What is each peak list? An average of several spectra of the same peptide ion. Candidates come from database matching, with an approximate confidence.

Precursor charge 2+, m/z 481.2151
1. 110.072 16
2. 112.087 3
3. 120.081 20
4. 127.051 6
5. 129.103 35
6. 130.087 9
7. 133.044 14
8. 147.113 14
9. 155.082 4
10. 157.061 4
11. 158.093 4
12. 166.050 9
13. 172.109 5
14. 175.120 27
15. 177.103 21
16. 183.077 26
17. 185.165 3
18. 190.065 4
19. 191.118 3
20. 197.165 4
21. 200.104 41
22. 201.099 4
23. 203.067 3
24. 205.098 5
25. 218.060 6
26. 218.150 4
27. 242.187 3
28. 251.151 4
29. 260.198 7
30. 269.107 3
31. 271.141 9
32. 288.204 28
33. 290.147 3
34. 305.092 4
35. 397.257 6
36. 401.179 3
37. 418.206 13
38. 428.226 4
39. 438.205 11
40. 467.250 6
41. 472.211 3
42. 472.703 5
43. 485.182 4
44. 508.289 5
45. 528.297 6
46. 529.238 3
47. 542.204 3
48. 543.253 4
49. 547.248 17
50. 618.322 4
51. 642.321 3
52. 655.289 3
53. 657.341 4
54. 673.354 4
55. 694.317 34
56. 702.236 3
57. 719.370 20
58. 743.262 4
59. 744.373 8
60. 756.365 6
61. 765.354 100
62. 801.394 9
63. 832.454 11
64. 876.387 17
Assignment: C[+57.0215]GSEMHLK
Probability: 99%
Mods: carbamidomethylation on C1 | Molecular formula: C38H64N12O13S2 | Bond coverage: 7 of 7
What each peak is: 110.072 is imm. H, 129.103 is y1-H2O, 130.087 is y1-NH3, 133.044 is a1, 147.113 is y1, 190.065 is a2, 218.060 is b2, 242.187 is y2-H2O, 260.198 is y2, 305.092 is b3, 397.257 is y3, 472.211 is precursor-H2O++, 472.703 is precursor-NH3++, 528.297 is y4, 657.341 is y5, 702.236 is b6, 744.373 is y6, 801.394 is y7

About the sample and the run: Organism(s): Escherichia coli. Tandem mass spectra were obtained by HCD.